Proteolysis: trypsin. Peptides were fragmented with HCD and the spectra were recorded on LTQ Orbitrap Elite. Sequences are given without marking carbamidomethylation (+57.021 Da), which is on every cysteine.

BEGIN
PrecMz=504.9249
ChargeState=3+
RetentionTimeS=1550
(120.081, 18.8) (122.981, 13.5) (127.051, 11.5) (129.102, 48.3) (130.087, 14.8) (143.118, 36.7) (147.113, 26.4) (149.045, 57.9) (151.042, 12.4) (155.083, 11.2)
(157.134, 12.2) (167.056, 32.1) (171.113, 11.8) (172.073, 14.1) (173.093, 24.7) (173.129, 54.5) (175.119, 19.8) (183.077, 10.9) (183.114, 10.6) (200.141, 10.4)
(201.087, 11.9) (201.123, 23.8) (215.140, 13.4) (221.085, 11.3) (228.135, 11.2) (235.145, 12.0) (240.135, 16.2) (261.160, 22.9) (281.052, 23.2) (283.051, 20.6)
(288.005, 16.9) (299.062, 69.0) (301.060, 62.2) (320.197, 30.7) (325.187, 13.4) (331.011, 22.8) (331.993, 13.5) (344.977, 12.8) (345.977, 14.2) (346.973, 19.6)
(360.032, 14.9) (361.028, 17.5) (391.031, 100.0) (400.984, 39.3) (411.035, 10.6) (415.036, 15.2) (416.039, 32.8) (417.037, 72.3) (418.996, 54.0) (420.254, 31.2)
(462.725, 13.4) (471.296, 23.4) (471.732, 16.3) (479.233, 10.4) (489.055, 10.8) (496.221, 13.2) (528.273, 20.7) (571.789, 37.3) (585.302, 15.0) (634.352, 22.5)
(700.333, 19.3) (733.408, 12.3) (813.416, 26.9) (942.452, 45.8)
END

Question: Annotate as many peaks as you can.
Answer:
ion	m/z
y1	147.113
y5	585.302
y6	700.333
y7	813.416
y8	942.452
y8^2+	471.732
y9^2+	528.273
y10^2+	571.789
b2	201.087
y1-18	129.102
y1-17	130.087
y8-18^2+	462.725
b2-18	183.077
a2	173.093

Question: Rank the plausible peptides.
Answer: EAAVSIELDHDSVK [0.99]

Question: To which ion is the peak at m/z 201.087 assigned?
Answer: m/z 201.087 represents b2, namely the first 2 residues (EA), charge 1+.

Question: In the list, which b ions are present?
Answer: b2.

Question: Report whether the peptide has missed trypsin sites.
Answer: There are none.

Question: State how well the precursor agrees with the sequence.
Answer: Referenced to the computed m/z of 504.9229, the error is +4.0 ppm.